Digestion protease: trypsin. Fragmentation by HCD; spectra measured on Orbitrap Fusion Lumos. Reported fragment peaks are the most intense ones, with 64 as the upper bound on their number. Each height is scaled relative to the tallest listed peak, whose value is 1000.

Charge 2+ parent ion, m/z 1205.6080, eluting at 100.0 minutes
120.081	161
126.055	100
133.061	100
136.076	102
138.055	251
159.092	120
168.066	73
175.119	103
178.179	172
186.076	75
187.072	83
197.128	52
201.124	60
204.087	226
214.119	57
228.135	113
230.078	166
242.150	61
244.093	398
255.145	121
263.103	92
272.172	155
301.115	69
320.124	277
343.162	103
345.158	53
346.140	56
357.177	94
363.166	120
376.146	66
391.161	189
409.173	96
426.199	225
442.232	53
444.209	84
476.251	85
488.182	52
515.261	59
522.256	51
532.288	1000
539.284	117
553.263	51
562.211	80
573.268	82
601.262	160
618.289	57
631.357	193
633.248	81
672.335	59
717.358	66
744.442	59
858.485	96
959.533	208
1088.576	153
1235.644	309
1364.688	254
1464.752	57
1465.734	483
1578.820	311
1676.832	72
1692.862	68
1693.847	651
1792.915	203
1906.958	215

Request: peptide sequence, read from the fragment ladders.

The precursor has m/z 1205.6080 and charge 2+, which gives a neutral mass of 2409.201 Da.

y series | from C-terminus | start H2O + H+ (19.018):
y1 175.119: +156.101 = R
y2 272.172: +97.053 = P
y4 532.288: +260.116 = a gap that could be L/I + M(+15.99), or P + Y
y5 631.357: +99.069 = V
y6 744.442: +113.085 = L/I
y7 858.485: +114.043 = N
y8 959.533: +101.048 = T
y9 1088.576: +129.043 = tentatively E
y10 1235.644: +147.068 = F
y11 1364.688: +129.044 = E
y12 1465.734: +101.046 = T
y13 1578.820: +113.086 = L/I
y14 1693.847: +115.027 = D
y15 1792.915: +99.068 = V
y16 1906.958: +114.043 = N
Mass difference, last y ion to MH+: 503.25 = an unresolved gap

The b ladder begins at 1.007 (a proton) and is read from the N-terminus:
b2 263.103: +262.096 = a gap that could be D + F, or M + M
b3 320.124: +57.021 = G
b4 391.161: +71.037 = A
b6 618.289: +227.128 = a gap that could be A + R, or L/I + N, or Q + V
b7 717.358: +99.069 = V

Given the precursor mass, the b ion at 391.161 and the y ion at 1906.958 break bonds that are 113.10 apart: L/I

Result: {262.096}GALNVDLTEF{129.043}TNLV{260.116}PR, incomplete where a mass is shown. Mass does not tell L from I, so L stands for either.

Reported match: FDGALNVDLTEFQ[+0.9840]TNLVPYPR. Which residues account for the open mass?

The gap of 262.096 is FD, calculated 262.095.
The gap of 129.043 is Q[+0.9840], calculated 129.043.
The gap of 260.116 is PY, calculated 260.116.
The whole peptide comes to 2409.185 Da, against 2409.201 measured.

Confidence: 99%
Ions assigned: 532.288 y4, 1693.847 y14, 1465.734 y12, 244.093 internal-DGA, 1578.820 y13, 1235.644 y10, 320.124 b3, 1364.688 y11, 1906.958 y16, 959.533 y8, 1792.915 y15, 631.357 y5, 391.161 b4, 120.081 imm(F), 601.262 b6-NH3, 272.172 y2, 1088.576 y9, 255.145 y2-NH3, 363.166 a4, 228.135 internal-LN, 175.119 y1, 136.076 imm(Y), 858.485 y7, 357.177 internal-DGAL, 263.103 b2, 1676.832 y14-NH3, 717.358 b7, 242.150 internal-GAL, 515.261 y4-NH3, 744.442 y6, 618.289 b6, 214.119 internal-NV, 442.232 internal-LNVD, 197.128 internal-VP